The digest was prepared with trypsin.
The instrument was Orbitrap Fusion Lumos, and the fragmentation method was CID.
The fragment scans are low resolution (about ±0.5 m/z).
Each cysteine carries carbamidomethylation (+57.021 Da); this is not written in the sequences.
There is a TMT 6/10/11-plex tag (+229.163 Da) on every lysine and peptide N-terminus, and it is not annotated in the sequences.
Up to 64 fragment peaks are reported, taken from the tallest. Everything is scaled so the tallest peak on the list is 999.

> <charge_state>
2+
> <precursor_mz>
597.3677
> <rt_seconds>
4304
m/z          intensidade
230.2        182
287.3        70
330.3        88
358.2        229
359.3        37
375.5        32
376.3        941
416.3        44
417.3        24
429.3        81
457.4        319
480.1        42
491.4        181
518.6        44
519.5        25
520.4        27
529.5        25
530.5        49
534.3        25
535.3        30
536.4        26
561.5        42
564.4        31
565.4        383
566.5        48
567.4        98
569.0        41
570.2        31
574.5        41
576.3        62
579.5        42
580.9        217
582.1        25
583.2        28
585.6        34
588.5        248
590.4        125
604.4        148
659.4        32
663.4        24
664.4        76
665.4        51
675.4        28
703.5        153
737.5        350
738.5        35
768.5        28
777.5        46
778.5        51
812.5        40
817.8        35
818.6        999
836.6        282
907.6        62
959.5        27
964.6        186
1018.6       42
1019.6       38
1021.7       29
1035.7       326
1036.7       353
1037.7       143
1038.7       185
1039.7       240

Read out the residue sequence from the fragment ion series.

The neutral mass calculated from the precursor m/z 597.3677 and charge 2+ is 1192.721 Da.

y series from the C-terminal end, starting value H2O + H+ (19.018):
y1 376.3: +357.3 = K(+229.16)
y2 491.4: +115.1 = D
y3 590.4: +99.0 = V
y4 737.5: +147.1 = F
y5 836.6: +99.1 = V
y6 907.6: +71.0 = A
Subtracting the last y ion from MH+: 286.1 = G with the terminal +229.16

In the b series, reading runs from the N-terminus and begins at a proton (1.007):
b1 287.3: +286.3 = G with the terminal +229.16
b2 358.2: +70.9 = A
b3 457.4: +99.2 = V
b4 604.4: +147.0 = F
b5 703.5: +99.1 = V
b6 818.6: +115.1 = D
Interval from the last b ion to the full peptide (MH+ less H2O): 357.1 = K(+229.16)

The peptide in the match is GAVFVDK, at 1192.722 Da by calculation.

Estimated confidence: 99%
Ion assignments: 818.6 -> b6 | 376.3 -> y1 | 737.5 -> y4 | 457.4 -> b3 | 836.6 -> y5 | 588.5 -> parent-H2O 2+ | 358.2 -> b2 | 491.4 -> y2 | 703.5 -> b5 | 604.4 -> b4 | 590.4 -> y3 | 330.3 -> a2 | 429.3 -> a3 | 287.3 -> b1 | 907.6 -> y6 | 738.5 -> y4 13C